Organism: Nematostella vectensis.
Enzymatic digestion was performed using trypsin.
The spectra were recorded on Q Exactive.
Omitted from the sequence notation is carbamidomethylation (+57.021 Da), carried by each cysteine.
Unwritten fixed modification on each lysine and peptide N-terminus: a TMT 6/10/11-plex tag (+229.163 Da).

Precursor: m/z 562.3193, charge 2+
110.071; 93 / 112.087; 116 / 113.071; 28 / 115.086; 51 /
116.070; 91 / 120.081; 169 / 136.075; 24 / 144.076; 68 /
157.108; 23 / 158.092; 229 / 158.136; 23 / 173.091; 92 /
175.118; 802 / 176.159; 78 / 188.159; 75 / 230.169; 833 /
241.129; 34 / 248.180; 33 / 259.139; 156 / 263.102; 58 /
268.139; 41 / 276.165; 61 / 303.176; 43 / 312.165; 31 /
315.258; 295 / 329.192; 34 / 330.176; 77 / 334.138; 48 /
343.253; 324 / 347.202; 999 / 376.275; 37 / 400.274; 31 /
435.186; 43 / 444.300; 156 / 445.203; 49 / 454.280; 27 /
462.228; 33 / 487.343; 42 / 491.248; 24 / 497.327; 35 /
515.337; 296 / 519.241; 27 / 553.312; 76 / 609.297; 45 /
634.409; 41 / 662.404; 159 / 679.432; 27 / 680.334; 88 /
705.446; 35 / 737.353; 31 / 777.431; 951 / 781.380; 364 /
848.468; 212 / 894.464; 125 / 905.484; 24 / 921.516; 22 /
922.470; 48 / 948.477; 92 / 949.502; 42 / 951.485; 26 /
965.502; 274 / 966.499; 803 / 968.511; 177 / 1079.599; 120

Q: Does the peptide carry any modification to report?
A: No, there is none to report.

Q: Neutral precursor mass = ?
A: Computed: 1122.624 Da. Method: (m/z − 1.00728) × 2.

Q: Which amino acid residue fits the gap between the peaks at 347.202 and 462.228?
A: The interval measures 115.026 and matches aspartate (D), residue mass 115.027.

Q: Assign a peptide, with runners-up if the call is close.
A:
#1 ITAFDATR | 0.99

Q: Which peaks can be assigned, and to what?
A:
ion	m/z
y3	347.202
b5	777.431
intact tag	230.169
y1	175.118
y7	781.380
b1	343.253
b3	515.337
a1	315.258
y1-NH3	158.092
b6	848.468
immonium F	120.081
b4	662.404
b2	444.300
y2-NH3	259.139
immonium R-NH3	112.087
int TA	173.091
y6	680.334
y3-NH3	330.176
p-H2O²⁺	553.312
y2	276.165
int FD	263.102
y4-NH3	445.203
int AFD	334.138
y5	609.297
int TAFD	435.186
a3	487.343
a4	634.409
b3-H2O	497.327
y3-H2O	329.192
y4	462.228
y1-H2O	157.108